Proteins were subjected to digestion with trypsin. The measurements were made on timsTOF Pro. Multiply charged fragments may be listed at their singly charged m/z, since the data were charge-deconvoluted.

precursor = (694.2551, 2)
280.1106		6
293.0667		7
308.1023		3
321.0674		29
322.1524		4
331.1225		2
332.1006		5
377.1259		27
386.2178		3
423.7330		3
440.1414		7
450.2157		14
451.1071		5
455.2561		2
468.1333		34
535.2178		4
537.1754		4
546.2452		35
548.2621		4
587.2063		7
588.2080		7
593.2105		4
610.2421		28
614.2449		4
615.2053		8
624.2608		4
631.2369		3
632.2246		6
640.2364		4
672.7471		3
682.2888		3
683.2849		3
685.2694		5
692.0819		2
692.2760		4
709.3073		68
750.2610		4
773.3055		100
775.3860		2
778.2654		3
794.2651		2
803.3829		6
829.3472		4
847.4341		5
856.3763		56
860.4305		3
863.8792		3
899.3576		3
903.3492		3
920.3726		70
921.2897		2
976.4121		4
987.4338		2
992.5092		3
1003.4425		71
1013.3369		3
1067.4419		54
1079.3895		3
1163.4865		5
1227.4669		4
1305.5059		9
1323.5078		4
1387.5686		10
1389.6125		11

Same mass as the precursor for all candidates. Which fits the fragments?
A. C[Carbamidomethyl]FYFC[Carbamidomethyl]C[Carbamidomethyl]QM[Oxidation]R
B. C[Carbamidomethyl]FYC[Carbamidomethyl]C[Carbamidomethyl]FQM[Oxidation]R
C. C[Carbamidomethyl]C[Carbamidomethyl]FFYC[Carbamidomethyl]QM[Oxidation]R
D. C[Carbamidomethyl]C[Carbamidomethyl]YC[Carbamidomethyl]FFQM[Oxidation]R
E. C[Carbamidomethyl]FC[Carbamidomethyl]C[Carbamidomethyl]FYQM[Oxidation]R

C, that is, C[Carbamidomethyl]C[Carbamidomethyl]FFYC[Carbamidomethyl]QM[Oxidation]R. Matched b and y ions: 7 for A, 5 for B, 12 for C, 6 for D and 7 for E.

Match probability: 99%
What each peak is:
773.3055	y5
1003.4425	y7-CH4SO
920.3726	y6
709.3073	y5-CH4SO
856.3763	y6-CH4SO
1067.4419	y7
546.2452	y4-CH4SO
468.1333	b3
321.0674	b2
610.2421	y4
450.2157	y3
615.2053	b4
440.1414	a3
587.2063	a4
593.2105	y4-NH3
614.2449	y8(2+)
322.1524	y2
1227.4669	y8
903.3492	y6-NH3
778.2654	b5